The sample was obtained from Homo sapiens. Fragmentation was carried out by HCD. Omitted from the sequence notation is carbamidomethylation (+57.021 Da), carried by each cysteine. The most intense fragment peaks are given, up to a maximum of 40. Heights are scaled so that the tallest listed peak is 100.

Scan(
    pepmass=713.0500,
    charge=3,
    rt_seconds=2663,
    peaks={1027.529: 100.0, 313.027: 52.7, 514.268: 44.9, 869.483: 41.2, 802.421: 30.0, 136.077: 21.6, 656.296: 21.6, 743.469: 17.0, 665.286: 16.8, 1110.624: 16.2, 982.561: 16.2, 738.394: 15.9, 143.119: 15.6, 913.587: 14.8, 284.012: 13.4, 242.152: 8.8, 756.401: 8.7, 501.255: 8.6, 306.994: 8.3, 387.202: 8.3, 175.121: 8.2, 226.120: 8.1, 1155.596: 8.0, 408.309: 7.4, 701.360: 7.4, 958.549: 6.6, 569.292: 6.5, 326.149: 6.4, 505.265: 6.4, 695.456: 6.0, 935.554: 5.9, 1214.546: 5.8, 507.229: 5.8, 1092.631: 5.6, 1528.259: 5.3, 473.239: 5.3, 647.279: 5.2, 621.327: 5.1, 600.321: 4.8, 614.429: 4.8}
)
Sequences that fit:
* (carb)-AKTEPVSILQPQTTVNPDR: 99%
PTMs: carbamylation on the N-terminus
Mass error: +5.0 ppm
Protein: RNA-binding protein Nova-1 (NOVA1, P51513)
Protein positions: 128-146
Species: Homo sapiens
Interpreted peaks:
| m/z | ion |
|---|---|
| 175.121 | y1 |
| 226.120 | b2-NH3 |
| 242.152 | internal LQ |
| 387.202 | y3 |
| 473.239 | b4 |
| 501.255 | y4 |
| 505.265 | y9-H2O²⁺ |
| 514.268 | y9²⁺ |
| 569.292 | y10-H2O²⁺ |
| 600.321 | y5 |
| 701.360 | y6 |
| 738.394 | b7-H2O |
| 756.401 | b7 |
| 802.421 | y7 |
| 869.483 | b8 |
| 982.561 | b9 |
| 1027.529 | y9 |
| 1092.631 | b10-H2O |
| 1110.624 | b10 |
| 1155.596 | y10 |